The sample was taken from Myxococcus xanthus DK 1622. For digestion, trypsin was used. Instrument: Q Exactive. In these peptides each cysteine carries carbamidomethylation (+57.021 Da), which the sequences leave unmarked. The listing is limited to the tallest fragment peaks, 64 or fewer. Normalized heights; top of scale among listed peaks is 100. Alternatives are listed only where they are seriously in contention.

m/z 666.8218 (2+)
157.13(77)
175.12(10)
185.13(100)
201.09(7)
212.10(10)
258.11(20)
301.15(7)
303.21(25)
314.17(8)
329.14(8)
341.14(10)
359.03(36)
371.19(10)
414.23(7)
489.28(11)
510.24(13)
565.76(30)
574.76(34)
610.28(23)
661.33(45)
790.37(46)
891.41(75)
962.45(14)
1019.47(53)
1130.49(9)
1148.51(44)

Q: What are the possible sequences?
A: LAEGATEGDADRK (0.99)

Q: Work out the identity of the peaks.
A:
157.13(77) [a2]
175.12(10) [unassigned]
185.13(100) [b2]
201.09(7) [int AE]
212.10(10) [unassigned]
258.11(20) [int AEG]
301.15(7) [unassigned]
303.21(25) [y2]
314.17(8) [b3]
329.14(8) [unassigned]
341.14(10) [unassigned]
359.03(36) [unassigned]
371.19(10) [b4]
414.23(7) [unassigned]
489.28(11) [y4]
510.24(13) [y10 2+]
565.76(30) [y11-H2O 2+]
574.76(34) [y11 2+]
610.28(23) [y12 2+]
661.33(45) [y6]
790.37(46) [y7]
891.41(75) [y8]
962.45(14) [y9]
1019.47(53) [y10]
1130.49(9) [unassigned]
1148.51(44) [y11]

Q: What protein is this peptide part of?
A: von Willebrand factor type A domain protein (MXAN_3574, Q1D6F9), residues 560 to 572.

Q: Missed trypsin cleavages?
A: 1, after R12.

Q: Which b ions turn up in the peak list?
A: b2, b3 and b4.